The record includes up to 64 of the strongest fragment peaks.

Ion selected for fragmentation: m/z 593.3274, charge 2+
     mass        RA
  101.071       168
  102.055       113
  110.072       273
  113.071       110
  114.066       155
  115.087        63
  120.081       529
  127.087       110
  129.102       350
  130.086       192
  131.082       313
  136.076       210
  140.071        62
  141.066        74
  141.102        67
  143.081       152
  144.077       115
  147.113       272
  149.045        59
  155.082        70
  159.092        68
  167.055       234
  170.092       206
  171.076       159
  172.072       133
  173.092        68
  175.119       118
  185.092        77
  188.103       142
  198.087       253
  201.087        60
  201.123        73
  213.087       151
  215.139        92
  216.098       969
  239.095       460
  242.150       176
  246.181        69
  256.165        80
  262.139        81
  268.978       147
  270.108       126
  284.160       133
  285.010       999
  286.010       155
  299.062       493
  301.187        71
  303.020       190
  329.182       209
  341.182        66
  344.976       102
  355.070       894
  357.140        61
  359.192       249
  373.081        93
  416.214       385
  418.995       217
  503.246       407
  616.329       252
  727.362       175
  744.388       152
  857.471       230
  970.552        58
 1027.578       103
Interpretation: (cam)-TGLLQLSGPDK (prob. 85%)
Modifications: carbamidomethylation on the N-terminus
Monoisotopic mass: 1184.6401 Da
Intensity explained: 40%
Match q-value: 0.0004
Protein match: Inter alpha-trypsin inhibitor, heavy chain 4 (Itih4, F7EYF5)
Protein's organism: Rattus norvegicus
Measured neutral mass: 1184.640 Da
Peak annotations: y1 at 147.113, y2 at 262.139, y3 at 359.192, y4 at 416.214, y5 at 503.246, y6 at 616.329, y7 at 744.388, y8 at 857.471, y9 at 970.552, y10 at 1027.578, b2 at 216.098, b3 at 329.182, y1-H2O at 129.102, y1-NH3 at 130.086, y3-H2O at 341.182, y7-NH3 at 727.362, b2-H2O at 198.087, a1 at 131.082, a2 at 188.103, a3 at 301.187, int GPD at 270.108, int SGPD at 357.140, imm. Q at 101.071

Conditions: The sample derives from Rattus norvegicus. Experimental condition: method: nanoLC-MS/MS, data-dependent acquisition, label-free. Proteolytic enzyme: trypsin.